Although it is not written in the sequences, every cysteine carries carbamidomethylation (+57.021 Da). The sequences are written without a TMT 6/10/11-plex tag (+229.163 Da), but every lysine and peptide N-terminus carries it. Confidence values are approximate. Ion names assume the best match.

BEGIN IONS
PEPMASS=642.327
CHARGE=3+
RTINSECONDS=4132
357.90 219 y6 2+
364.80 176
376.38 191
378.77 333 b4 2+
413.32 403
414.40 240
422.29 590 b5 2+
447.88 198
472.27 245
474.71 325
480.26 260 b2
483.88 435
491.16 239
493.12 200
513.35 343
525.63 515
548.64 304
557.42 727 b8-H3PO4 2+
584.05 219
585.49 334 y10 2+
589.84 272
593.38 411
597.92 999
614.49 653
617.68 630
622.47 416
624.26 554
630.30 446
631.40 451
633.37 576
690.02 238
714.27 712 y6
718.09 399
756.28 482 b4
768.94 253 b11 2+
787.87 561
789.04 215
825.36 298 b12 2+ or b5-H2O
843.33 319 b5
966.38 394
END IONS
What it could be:
1. HLYISSS[Phospho]NPDLITR (prob. 65%)
2. HLYISS[Phospho]SNPDLITR (prob. 25%)
3. HLYIS[Phospho]SSNPDLITR (prob. 5%)
Source protein: Tyrosine-protein phosphatase non-receptor type 21 (PTPN21, Q16825) | Position in protein: 584-597 | Neutral mass: 1923.959 Da

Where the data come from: Biological source: Homo sapiens. The study examines how short (3 h) amino acid withdrawal remodels the phosphoproteome of cytosolic and nuclear fractions of HEK293T cells. Fractionated samples from fed and starved cells were combined by TMT labelling, enriched for phosphopeptides and split into high-pH fractions. Recorded for this sample: strain: HEK293T; material: cells; extract: phosphopeptide enrichment (Fe-NTA); fraction: 5. Cleaved with trypsin. Data were collected with CID fragmentation on Orbitrap Fusion Lumos. Low-resolution MS/MS; allow 0.5 m/z on fragment masses.